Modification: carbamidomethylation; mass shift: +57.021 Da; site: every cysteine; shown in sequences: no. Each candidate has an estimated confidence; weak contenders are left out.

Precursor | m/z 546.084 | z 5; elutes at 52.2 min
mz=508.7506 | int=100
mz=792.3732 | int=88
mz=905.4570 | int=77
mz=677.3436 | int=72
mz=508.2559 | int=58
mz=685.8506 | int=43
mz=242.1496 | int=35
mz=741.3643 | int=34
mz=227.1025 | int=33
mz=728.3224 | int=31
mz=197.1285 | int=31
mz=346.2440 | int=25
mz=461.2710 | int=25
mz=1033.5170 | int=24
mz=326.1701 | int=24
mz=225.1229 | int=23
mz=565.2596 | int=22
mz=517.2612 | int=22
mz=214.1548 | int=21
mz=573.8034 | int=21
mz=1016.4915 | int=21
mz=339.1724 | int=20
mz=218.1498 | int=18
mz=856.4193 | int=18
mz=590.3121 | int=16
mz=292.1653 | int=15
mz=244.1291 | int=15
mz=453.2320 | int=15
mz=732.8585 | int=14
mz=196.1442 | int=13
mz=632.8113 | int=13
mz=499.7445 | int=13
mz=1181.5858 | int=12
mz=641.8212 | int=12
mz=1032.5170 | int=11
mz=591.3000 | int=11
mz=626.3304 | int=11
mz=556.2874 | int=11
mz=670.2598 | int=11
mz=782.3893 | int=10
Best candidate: SAYKDYKPEVTAQVIQLDSEDKAK
Est. probability: 0.99
Mods: none
Molecular formula: C120H192N30O42
Bond coverage: 15 of 23
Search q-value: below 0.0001
Protein match: Foldase protein PrsA (prsA, Q8CVC6)
Residues: 138-161
Taxon: Streptococcus mutans
Measured neutral mass: 2725.384 Da
Order not fixed by the main ion series: S1-D5, P8-V10, A12-Q13, A23-K24
Annotated peaks: y9-NH3++ (508.7506), y7+ (792.3732), y8+ (905.4570), y6+ (677.3436), y9-H2O++ (508.2559), IQ internal (242.1496), b13++ (741.3643), PE internal (227.1025), b6+ (728.3224), y3+ (346.2440), y4+ (461.2710), y9+ (1033.5170), PEV internal (326.1701), b5+ (565.2596), y9++ (517.2612), IQ-CO internal (214.1548), y10++ (573.8034), y9-NH3+ (1016.4915), y6++ (339.1724), y2+ (218.1498), b7+ (856.4193), y5+ (590.3121), YK internal (292.1653), KD internal (244.1291), y8++ (453.2320), b13-NH3++ (732.8585), b11-H2O++ (632.8113), b10+ (1181.5858), b11++ (641.8212), b10++ (591.3000), b14-NH3++ (782.3893)

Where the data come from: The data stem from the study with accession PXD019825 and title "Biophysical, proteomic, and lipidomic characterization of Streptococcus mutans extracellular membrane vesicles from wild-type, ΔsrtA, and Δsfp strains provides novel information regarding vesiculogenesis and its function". The sample analysed here came from Streptococcus mutans serotype C. Sample details: material: cytoplasmic membrane; medium: Terleckyj defined medium; genotype: sfp deletion. Proteins were proteolysed with trypsin. Recorded on Q Exactive HF.